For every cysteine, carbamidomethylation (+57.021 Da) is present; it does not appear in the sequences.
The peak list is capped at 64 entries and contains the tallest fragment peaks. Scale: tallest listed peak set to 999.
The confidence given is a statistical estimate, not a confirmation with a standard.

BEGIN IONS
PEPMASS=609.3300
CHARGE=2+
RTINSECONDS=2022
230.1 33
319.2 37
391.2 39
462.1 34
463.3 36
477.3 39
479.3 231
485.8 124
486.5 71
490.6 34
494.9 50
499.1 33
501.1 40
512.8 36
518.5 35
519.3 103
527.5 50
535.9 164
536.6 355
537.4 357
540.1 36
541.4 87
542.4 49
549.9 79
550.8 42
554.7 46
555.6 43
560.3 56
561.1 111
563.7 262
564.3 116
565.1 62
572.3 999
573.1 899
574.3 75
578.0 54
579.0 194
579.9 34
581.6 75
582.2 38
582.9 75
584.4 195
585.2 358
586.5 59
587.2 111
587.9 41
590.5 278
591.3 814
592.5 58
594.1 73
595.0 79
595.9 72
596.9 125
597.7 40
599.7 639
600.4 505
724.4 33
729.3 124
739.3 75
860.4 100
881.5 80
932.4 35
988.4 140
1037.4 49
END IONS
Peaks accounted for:
479.3,y(4)+
729.3,y(6)+ +LH
860.4,y(7)+ +M
988.4,y(8)+ +Q
230.1,b(2)+ +TQ
739.3,b(6)+
1037.4,b(9)+ +GLQ
519.3,b(9)++
585.2,b(5)-NH3+
Peptide call: TQQMLHGLQR(+6.02)
Confidence: very likely
PTMs: a heavy SILAC label on R10; Formula: C44[13C]6H86N18O15S; Precursor error: +1.0 ppm; Intensity explained: 13%; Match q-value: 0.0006; Protein: Double-strand-break repair protein rad21 homolog (Rad21, Q61550); Residues: 564-573; Observed mass: 1216.645 Da; Stretches of unproven order: T1-Q2, L5-H6, G7-Q9

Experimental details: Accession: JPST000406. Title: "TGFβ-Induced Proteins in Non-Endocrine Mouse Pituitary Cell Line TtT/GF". The analysed material came from Mus musculus. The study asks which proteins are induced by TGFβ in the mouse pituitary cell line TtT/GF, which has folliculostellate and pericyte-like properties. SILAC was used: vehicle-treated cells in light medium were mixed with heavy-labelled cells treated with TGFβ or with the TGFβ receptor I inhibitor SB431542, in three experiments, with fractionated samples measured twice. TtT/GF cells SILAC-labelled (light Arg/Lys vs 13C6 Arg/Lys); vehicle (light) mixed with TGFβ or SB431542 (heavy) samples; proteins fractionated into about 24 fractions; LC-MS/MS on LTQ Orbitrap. Recorded for this sample: strain: TtT/GF; material: cultured cells; silac mix: vehicle (light) and SB431542 TGFβ receptor I inhibitor (heavy); fraction: fraction 20. The protein sample was treated with trypsin for digestion. The instrument in this experiment was LTQ Orbitrap. Expect fragment mass errors of up to 0.5 m/z.